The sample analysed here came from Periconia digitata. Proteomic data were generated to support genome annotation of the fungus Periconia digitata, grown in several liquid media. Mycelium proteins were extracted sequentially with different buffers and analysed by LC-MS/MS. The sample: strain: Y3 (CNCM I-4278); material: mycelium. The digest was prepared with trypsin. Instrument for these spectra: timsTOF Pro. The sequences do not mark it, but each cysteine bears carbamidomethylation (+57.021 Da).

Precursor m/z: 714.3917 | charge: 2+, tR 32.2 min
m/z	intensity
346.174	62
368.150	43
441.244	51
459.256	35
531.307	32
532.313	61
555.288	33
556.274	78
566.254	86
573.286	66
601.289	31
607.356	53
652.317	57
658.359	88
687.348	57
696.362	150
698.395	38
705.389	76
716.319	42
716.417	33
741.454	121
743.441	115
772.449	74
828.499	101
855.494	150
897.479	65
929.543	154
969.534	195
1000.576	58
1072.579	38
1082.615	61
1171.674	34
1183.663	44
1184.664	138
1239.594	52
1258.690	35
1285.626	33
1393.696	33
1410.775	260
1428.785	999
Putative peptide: PFTINNPLPSSLK (near certain)
Modifications: none
Elemental formula: C66H106N16O19
Calculated mass: 1426.7820 Da
Bond coverage: 6 of 12
Protein match: SH3 domain-containing protein (PDIGIT_LOCUS4798, A0A9W4U964)
Protein positions: 2-14
Protein's organism: Periconia digitata
Precursor neutral mass: 1426.769 Da
Order not fixed by the main ion series: P1-F2, P7-L8, P9-K13
Ions assigned: y9 (969.534) | y8 (855.494) | y7 (741.454) | b5-NH3 (556.274) | p-H2O(2+) (705.389) | b8 (897.479) | b3 (346.174) | y10 (1082.615) | b6 (687.348) | b4-H2O (441.244) | y11 (1183.663) | b4 (459.256) | b5-H2O (555.288) | y5 (531.307)